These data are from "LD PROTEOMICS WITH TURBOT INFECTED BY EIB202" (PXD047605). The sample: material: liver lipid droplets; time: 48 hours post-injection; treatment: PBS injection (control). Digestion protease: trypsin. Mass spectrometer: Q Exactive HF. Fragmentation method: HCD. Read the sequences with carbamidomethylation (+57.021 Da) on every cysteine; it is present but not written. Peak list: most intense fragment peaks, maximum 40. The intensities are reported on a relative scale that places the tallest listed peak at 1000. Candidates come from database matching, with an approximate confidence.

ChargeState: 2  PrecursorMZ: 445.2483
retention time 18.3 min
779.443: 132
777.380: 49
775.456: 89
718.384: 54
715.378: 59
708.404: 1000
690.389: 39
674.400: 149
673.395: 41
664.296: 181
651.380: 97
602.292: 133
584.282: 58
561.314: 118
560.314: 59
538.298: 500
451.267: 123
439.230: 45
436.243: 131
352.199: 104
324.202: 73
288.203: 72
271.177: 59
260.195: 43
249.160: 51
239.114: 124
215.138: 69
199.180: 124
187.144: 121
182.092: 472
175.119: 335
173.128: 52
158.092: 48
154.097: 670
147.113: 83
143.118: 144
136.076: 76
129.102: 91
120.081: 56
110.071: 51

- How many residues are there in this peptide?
  It contains 7 residues.

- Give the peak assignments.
  110.071: H immonium, 136.076: Y immonium, 158.092: y1-17, 175.119: y1, 239.114: b2, 271.177: y2-17, 288.203: y2, 324.202: a3, 352.199: b3, 436.243: precursor-18^2+, 439.230: b4, 451.267: y3, 538.298: y4, 584.282: b5-18, 602.292: b5, 651.380: y5, 715.378: b6

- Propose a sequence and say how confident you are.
  THISYIR
Posterior probability: 98%

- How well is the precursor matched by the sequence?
  The mass error is +0.3 ppm, as the calculated m/z is 445.2482.